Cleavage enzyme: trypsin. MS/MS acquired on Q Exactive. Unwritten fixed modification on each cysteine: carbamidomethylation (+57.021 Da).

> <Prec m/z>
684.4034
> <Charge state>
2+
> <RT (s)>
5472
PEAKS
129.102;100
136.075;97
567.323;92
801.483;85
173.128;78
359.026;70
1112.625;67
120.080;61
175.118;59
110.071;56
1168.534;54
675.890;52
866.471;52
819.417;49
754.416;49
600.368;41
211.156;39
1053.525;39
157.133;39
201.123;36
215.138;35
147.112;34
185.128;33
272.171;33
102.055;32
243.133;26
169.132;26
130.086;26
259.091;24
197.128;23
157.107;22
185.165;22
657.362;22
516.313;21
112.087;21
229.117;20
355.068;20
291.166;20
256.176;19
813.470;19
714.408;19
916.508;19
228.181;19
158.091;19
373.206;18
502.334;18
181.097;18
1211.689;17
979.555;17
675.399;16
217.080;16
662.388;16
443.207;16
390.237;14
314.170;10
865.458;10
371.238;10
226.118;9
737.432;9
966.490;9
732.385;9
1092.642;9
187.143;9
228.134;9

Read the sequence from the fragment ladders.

Neutral precursor mass: 1366.792 Da, from m/z 684.4034 at charge 2+.

Here is the y series, read from the C-terminus and starting from water plus a proton (19.018):
y1 175.118: +156.100 = R
y(n) 502.334: +327.216 = an unread stretch
y(n) 801.483: +299.149 = possibly L/I + W
y(n) 916.508: +115.025 = D
y(n) 1112.625: +196.117 = possibly P + V
y(n) 1211.689: +99.064 = V
What is left from the last y ion to MH+: 156.11 = R

b ions, from the N-terminus, starting at a proton (1.007):
b2 256.176: +255.169 = possibly R + V
b(n) 567.323: +311.147 = an unread stretch
b(n) 737.432: +170.109 = possibly A + V, or G + L/I
b(n) 866.471: +129.039 = E
b(n) 979.555: +113.084 = L/I
b(n) 1092.642: +113.087 = L/I
The whole peptide (MH+ - H2O) lies 257.15 above the last b ion, matching possibly E + K, or R + T

From b 1092.642, y 175.118 and the neutral mass: 101.05 = T

The steps fix RV[gap 196.117]D[gap 170.109]ELLTR, where a mass stands for residues that they leave open. L is written for L/I.

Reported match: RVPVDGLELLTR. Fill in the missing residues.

- PV: calculated 196.121, observed 196.117
- GL: calculated 170.106, observed 170.109
The peptide's calculated mass is 1366.793 Da.

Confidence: 0.99
Assigned peaks:
567.323 → b5
801.483 → y7
1112.625 → y10
175.118 → y1
675.890 → precursor-NH3^2
866.471 → b8
102.055 → imm. E
157.107 → y1-H2O
112.087 → imm. R-NH3
256.176 → b2
916.508 → y8
228.181 → a2
158.091 → y1-NH3
502.334 → y4
1211.689 → y11
979.555 → b9
675.399 → precursor-H2O^2
371.238 → y3-H2O
737.432 → b7
1092.642 → b10